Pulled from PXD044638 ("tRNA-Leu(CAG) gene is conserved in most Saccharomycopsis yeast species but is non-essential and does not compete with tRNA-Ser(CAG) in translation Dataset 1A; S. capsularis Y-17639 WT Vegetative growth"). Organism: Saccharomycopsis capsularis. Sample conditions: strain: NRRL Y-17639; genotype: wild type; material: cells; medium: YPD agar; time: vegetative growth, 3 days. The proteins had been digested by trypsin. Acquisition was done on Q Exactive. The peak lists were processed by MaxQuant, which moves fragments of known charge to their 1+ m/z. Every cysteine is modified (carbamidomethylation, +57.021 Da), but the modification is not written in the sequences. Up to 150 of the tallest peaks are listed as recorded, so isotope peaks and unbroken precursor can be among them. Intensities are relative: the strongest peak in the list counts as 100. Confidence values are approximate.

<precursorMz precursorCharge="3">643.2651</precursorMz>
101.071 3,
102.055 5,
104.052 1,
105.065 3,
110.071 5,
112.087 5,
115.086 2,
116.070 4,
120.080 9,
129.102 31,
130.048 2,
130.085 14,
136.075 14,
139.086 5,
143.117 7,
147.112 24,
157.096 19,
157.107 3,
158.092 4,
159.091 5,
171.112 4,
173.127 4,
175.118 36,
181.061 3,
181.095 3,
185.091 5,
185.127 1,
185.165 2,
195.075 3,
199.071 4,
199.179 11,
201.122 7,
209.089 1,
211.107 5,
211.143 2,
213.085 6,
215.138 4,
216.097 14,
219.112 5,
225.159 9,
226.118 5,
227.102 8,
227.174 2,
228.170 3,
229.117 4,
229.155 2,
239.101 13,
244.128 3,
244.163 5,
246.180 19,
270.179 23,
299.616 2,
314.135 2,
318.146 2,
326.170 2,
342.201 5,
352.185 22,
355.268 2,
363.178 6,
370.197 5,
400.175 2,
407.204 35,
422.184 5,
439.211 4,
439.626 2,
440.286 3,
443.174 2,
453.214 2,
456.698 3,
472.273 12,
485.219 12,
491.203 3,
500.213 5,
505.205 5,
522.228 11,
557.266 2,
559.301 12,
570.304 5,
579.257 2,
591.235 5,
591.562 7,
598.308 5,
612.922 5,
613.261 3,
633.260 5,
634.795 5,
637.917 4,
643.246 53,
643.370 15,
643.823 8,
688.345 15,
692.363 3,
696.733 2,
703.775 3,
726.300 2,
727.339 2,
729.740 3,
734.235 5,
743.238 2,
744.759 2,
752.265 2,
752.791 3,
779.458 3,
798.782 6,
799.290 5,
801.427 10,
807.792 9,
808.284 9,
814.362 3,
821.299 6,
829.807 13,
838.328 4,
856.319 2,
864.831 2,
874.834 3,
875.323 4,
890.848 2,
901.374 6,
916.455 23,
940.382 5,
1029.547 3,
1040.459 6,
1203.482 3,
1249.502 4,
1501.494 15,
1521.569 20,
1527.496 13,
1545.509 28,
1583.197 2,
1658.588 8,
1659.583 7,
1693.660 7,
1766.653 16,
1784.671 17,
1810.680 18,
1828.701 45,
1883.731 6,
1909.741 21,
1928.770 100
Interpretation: unknown
Measured neutral mass: 1926.773 Da